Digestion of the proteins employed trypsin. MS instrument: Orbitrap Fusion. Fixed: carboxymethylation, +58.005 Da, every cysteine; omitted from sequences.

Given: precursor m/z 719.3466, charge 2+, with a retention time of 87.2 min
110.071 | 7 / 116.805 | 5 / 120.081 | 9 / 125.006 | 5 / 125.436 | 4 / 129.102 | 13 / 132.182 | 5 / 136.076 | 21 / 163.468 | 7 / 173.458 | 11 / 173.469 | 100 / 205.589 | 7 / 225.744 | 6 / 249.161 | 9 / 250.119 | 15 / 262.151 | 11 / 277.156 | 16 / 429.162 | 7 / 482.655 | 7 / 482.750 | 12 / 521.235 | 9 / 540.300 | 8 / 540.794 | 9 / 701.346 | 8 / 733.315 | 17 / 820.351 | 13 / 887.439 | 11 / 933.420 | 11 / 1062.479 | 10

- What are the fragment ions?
  y2 (262.151), y5 (521.235), y7 (733.315), y8 (820.351), y10 (1062.479), b2 (277.156), a2 (249.161), imm(Y) (136.076)

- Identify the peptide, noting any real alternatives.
  YLVELSPDGSDSR
Estimated confidence: 99%

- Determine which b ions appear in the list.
  b2.